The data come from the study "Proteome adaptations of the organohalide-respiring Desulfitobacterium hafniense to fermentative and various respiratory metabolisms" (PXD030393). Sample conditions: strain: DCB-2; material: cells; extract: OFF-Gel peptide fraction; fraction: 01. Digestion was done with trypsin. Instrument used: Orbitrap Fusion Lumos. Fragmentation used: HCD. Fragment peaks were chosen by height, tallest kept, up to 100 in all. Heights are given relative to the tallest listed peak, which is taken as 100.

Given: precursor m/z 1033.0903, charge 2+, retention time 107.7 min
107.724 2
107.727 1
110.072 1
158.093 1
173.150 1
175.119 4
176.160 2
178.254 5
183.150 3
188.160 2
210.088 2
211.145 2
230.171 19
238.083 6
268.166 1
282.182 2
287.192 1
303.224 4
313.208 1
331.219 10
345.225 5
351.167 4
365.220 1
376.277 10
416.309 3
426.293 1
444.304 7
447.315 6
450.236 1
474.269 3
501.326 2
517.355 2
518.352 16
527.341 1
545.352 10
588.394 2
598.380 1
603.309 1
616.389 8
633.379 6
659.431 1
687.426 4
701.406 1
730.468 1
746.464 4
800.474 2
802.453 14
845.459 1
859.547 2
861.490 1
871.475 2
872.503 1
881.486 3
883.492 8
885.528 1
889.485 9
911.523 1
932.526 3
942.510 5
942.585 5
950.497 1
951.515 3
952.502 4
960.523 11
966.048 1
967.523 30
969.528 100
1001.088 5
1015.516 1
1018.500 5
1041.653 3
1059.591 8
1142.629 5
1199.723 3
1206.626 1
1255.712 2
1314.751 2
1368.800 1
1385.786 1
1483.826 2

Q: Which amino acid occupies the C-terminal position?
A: Lysine, i.e. K.

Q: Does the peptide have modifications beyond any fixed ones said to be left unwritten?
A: Yes. Present: a TMT 6/10/11-plex tag on the N-terminus, oxidation on M10 and a TMT 6/10/11-plex tag on K16.

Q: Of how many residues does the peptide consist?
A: Number of residues: 16.

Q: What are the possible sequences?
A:
#1 [TMT6plex]-TLTAADSAVM[Oxidation]LIDAAK[TMT6plex]: almost certain, 99%

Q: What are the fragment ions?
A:
tag ion: 230.171
a1: 303.224
b1: 331.219
y1: 376.277
a2: 416.309
b2-H2O: 426.293
b2: 444.304
y2: 447.315
y3-NH3: 501.326
a3: 517.355
y3: 518.352
b3-H2O: 527.341
b3: 545.352
a4: 588.394
b4-H2O: 598.380
b4: 616.389
y4: 633.379
a5: 659.431
b5: 687.426
y5: 746.464
b6: 802.453
y6: 859.547
a7: 861.490
b7-H2O: 871.475
b7: 889.485
a8: 932.526
b8-H2O: 942.510
y7-CH4SO: 942.585
b8: 960.523
precursor-CH4SO^2: 1001.088
y8-CH4SO: 1041.653
b9: 1059.591
b10-CH4SO: 1142.629
y10-CH4SO: 1199.723
b10: 1206.626
b11-CH4SO: 1255.712
y11-CH4SO: 1314.751
b12-CH4SO: 1368.800
y12-CH4SO: 1385.786
b13-CH4SO: 1483.826

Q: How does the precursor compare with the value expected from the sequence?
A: theoretical_mz=1033.0844; error=+5.7 ppm.